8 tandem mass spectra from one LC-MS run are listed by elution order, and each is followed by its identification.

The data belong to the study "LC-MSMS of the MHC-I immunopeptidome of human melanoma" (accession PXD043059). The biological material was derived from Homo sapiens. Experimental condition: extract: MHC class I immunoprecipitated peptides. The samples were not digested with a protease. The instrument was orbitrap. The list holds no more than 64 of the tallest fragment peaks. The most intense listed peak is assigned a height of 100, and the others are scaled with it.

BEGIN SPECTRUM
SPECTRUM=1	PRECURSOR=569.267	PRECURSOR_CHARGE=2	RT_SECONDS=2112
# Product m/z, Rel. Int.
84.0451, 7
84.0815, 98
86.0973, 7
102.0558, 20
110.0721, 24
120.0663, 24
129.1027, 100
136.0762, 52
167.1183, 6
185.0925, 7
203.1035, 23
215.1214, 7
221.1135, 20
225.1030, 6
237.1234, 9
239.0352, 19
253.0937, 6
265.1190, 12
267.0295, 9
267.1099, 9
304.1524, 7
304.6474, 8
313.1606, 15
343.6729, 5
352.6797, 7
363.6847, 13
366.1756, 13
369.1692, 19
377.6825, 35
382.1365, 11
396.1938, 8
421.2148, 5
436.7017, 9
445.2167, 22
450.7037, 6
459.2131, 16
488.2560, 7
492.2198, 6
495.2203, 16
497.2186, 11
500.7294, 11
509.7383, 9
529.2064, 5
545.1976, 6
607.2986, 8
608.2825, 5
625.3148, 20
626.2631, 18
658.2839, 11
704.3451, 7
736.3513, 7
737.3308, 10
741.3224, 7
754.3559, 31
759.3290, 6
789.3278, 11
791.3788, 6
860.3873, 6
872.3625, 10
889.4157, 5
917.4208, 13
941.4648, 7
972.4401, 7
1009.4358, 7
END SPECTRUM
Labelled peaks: imm E-H2O 84.0451 | imm K-NH3 84.0815 | imm L/I 86.0973 | y1-H2O 102.0558 | imm H 110.0721 | y1 120.0663 | imm Y 136.0762 | y2-H2O 203.1035 | y2 221.1135 | internal YT-CO 237.1234 | internal DH 253.0937 | internal YT 265.1190 | internal HE 267.1099 | b5-H2O^2+ 304.1524 | b5-NH3^2+ 304.6474 | b5^2+ 313.1606 | internal LDH 366.1756 | b6-NH3^2+ 369.1692 | b6^2+ 377.6825 | internal DHE 382.1365 | b7-NH3^2+ 450.7037 | b7^2+ 459.2131 | b4 488.2560 | internal LDHE 495.2203 | internal MLDH 497.2186 | b8-H2O^2+ 500.7294 | b8^2+ 509.7383 | internal DHEY 545.1976 | b5-H2O 607.2986 | b5-NH3 608.2825 | b5 625.3148 | b6-H2O 736.3513 | b6-NH3 737.3308 | b6 754.3559 | y7-H2O 860.3873 | b7 917.4208 | y8 1009.4358
Assignment: KMLDHEYTT, 99%
Mods: none; From protein: DNA topoisomerase 1 (TOP1, P11387); Order taken from the database: M2-D4

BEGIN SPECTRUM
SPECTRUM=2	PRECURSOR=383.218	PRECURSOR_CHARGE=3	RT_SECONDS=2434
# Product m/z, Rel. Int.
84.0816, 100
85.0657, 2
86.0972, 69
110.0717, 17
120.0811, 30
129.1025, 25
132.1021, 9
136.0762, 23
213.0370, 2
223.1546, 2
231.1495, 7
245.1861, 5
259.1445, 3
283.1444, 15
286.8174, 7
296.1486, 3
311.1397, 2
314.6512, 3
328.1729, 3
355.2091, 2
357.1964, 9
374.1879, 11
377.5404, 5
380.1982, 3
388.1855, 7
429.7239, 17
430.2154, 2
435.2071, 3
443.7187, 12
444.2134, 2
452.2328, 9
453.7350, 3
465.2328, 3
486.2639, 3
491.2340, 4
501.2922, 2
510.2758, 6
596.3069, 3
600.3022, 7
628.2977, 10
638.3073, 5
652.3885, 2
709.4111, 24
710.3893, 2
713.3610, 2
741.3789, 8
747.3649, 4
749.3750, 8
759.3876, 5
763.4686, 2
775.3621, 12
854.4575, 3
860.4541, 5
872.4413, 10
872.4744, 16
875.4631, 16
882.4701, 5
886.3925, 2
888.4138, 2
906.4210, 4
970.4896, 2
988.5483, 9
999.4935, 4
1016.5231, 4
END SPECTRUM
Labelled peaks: imm K-NH3 84.0816 | imm L/I 86.0972 | imm H 110.0717 | imm F 120.0811 | y1 132.1021 | imm Y 136.0762 | y2 245.1861 | b2-NH3 259.1445 | internal FY-CO 283.1444 | internal FY 311.1397 | internal GNR 328.1729 | y6^2+ 355.2091 | precursor-NH3^3+ 377.5404 | b7-NH3^2+ 443.7187 | b7^2+ 452.2328 | internal GNRH 465.2328 | internal YGNR 491.2340 | y8^2+ 510.2758 | y5 652.3885 | y6 709.4111 | b6-NH3 749.3750 | y7 872.4744
Assignment: KFYGNRHLI, 99%
Mods: none; From protein: p21-activated protein kinase-interacting protein 1 (PAK1IP1, Q9NWT1); Order taken from the database: N5-H7

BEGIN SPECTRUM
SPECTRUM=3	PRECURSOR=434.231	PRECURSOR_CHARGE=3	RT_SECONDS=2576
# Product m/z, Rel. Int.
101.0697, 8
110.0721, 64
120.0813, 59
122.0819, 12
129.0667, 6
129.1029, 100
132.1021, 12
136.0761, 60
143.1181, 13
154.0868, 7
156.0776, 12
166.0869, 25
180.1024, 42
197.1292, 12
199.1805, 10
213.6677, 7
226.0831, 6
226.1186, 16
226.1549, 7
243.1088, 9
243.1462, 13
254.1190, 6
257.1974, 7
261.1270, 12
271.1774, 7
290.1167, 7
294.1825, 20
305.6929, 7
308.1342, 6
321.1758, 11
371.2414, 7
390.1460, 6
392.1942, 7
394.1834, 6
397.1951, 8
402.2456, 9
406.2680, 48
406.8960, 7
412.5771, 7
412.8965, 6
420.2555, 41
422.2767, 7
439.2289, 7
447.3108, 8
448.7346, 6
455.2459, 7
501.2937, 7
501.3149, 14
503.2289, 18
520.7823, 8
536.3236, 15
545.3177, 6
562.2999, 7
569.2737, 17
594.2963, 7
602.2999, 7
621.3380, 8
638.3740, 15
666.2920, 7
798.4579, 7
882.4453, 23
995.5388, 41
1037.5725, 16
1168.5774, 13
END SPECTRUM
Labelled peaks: imm Q 101.0697 | imm F 120.0813 | imm Y 136.0761 | y1 166.0869 | b2-CH4SO 197.1292 | b2 261.1270 | y2 294.1825 | internal NKK 371.2414 | internal M(ox)NQ 390.1460 | precursor-CH4SO^3+ 412.8965 | y3 422.2767 | b4-CH4SO 439.2289 | y7-NH3^2+ 455.2459 | b4 503.2289 | y8^2+ 520.7823 | y4 536.3236 | y9-CH4SO^2+ 562.2999 | y9^2+ 594.2963 | b5 666.2920 | y6 798.4579
Assignment: LM(ox)NQYVNKKF, 99%
Mods: oxidation on M2; From protein: Ras-related protein Rab-7a (RAB7A, P51149); Order taken from the database: N3-Q4

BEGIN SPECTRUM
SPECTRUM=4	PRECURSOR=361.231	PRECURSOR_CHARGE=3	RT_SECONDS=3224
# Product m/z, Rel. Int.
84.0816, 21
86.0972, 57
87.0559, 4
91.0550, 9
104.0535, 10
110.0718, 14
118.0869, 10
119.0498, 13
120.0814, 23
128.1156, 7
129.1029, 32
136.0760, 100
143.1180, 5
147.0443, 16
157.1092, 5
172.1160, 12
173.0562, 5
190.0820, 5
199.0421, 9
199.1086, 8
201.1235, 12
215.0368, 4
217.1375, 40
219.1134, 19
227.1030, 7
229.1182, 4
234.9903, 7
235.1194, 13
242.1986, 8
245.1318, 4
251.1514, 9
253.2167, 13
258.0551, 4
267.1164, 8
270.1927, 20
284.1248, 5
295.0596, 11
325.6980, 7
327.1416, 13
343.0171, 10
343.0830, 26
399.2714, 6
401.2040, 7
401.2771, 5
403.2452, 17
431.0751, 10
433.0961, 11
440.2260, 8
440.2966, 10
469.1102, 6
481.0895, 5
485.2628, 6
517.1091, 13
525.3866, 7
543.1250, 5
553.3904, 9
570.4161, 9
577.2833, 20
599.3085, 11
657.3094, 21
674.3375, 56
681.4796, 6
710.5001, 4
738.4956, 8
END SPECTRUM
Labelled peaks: imm K-NH3 84.0816 | imm L/I 86.0972 | y1 118.0869 | a2 242.1986 | b2 270.1927 | y4 401.2040 | b4 440.2966 | a5 525.3866 | b5 553.3904 | b6 681.4796
Assignment: RIIGLKPEGV, 90%
Mods: none; From protein: Sodium/potassium-transporting ATPase subunit beta-3 (ATP1B3, P54709); Order taken from the database: R1-I2, I3-G4, P7-G9

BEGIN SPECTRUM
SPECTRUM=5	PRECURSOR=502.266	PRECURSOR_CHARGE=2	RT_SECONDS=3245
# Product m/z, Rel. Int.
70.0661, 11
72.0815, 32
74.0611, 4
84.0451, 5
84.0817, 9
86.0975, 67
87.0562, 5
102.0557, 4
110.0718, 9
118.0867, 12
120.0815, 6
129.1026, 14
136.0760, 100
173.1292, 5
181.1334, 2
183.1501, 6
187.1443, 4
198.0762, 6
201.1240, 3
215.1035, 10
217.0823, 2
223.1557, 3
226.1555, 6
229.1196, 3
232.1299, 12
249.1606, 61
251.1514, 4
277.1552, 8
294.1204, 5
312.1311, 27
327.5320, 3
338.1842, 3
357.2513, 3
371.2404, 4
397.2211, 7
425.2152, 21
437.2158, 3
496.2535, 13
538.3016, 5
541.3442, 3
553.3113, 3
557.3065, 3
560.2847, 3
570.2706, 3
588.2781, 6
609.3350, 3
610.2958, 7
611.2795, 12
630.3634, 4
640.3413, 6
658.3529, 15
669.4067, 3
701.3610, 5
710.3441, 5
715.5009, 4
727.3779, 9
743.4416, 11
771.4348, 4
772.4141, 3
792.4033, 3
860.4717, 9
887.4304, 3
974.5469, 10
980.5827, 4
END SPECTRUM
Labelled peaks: imm V 72.0815 | imm L/I 86.0975 | imm N 87.0562 | imm H 110.0718 | y1 118.0867 | imm Y 136.0760 | internal LS-CO 173.1292 | internal LS 201.1240 | y2-NH3 215.1035 | internal HI-CO 223.1557 | y2 232.1299 | a2 249.1606 | internal HI 251.1514 | b2 277.1552 | internal SSH-H2O 294.1204 | internal SSH 312.1311 | internal SHI 338.1842 | internal LSSH 425.2152 | y5 553.3113 | a5 560.2847 | b5-H2O 570.2706 | b5 588.2781 | y6 640.3413 | b6 701.3610 | y7-NH3 710.3441 | y7 727.3779
Assignment: YLSSHIANV, 99%
Mods: none; Order taken from the database: Y1-L2

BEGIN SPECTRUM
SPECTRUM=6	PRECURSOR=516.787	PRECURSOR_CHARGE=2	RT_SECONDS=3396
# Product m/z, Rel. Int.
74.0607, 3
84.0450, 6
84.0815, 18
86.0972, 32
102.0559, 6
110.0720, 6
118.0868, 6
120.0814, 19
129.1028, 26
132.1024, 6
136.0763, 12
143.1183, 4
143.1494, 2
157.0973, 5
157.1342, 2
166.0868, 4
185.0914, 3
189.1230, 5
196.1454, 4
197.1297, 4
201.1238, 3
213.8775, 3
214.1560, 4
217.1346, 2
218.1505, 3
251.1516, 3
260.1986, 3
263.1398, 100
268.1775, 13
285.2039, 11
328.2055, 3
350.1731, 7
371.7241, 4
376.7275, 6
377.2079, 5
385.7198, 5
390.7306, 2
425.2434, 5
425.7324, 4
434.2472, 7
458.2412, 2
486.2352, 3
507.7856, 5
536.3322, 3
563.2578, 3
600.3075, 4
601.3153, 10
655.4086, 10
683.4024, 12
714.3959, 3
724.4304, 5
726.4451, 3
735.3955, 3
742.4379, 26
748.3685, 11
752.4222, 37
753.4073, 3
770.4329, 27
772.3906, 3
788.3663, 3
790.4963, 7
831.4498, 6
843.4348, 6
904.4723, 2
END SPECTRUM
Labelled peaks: imm K-NH3 84.0815 | imm F 120.0814 | internal SP-CO 157.0973 | y1 166.0868 | internal SP 185.0914 | y2 263.1398 | b2-NH3 268.1775 | b2 285.2039 | y3 350.1731 | b7-NH3^2+ 377.2079 | b7^2+ 385.7198 | b8-H2O^2+ 425.2434 | b8-NH3^2+ 425.7324 | b8^2+ 434.2472 | internal PPGFS 486.2352 | precursor-H2O^2+ 507.7856 | b5 536.3322 | a6 655.4086 | b6 683.4024 | a7 742.4379 | y7 748.3685 | b7-H2O 752.4222 | b7-NH3 753.4073 | b7 770.4329 | y8 904.4723
Assignment: KRPPGFSPF, 99%
Mods: none; From protein: Kininogen-1 (KNG1, P01042); Order taken from the database: P3-G5

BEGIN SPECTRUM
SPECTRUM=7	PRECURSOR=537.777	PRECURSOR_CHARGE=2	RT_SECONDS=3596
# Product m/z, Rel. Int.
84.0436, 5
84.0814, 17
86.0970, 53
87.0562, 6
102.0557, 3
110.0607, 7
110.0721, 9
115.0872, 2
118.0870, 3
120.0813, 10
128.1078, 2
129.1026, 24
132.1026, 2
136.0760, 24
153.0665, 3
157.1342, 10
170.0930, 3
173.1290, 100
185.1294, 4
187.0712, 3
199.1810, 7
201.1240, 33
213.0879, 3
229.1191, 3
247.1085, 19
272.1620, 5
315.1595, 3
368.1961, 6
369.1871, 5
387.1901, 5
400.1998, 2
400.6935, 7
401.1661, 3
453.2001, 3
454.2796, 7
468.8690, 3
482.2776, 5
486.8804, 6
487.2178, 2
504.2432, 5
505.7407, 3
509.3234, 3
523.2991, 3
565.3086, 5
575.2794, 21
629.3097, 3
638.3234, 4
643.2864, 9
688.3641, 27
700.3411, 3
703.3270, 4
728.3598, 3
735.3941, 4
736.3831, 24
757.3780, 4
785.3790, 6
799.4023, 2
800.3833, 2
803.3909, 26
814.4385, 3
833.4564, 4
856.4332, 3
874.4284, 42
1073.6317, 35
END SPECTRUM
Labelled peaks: imm E-H2O 84.0436 | imm L/I 86.0970 | imm E 102.0557 | internal LA-CO 157.1342 | a2 173.1290 | internal LA 185.1294 | internal AD 187.0712 | b2 201.1240 | internal DI 229.1191 | b3 272.1620 | b4 387.1901 | y4-NH3 487.2178 | y4 504.2432 | y5 575.2794 | y6 688.3641 | y7-H2O 785.3790 | y7 803.3909 | y8 874.4284
Assignment: SLADIAREEA, 99%
Mods: none; From protein: Proteasome subunit alpha type-3 (PSMA3, P25788); Order taken from the database: S1-L2, R7-A10

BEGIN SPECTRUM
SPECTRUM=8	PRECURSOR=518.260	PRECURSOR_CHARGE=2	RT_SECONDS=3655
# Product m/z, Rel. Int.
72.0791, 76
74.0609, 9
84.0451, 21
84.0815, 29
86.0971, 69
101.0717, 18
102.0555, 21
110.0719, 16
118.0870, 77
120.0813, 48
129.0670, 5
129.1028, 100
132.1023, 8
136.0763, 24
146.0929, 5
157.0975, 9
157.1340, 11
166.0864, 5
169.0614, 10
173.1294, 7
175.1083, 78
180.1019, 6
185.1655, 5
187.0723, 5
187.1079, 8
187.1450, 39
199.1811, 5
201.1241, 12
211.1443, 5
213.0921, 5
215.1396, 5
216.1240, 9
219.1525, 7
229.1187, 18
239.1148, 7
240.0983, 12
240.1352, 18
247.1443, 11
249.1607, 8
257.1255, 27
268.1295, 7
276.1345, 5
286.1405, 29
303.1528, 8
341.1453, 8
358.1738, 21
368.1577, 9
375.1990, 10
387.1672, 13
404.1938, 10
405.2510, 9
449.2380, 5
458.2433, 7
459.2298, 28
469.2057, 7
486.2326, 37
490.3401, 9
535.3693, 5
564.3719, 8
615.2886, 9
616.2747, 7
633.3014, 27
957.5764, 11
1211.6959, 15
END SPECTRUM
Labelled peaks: imm V 72.0791 | a1 74.0609 | imm E-H2O 84.0451 | imm Q 101.0717 | imm E 102.0555 | y1 118.0870 | imm F 120.0813 | y2-H2O 157.0975 | y2 175.1083 | y3-H2O 286.1405 | b3-NH3 341.1453 | b3 358.1738 | internal QQF 404.1938 | b4-NH3 469.2057 | b4 486.2326 | b5-H2O 615.2886 | b5-NH3 616.2747 | b5 633.3014
Assignment: TQQQFVEGV, 99%
Mods: none; From protein: Catenin beta-1 (CTNNB1, P35222); Order taken from the database: T1-Q3, V6-E7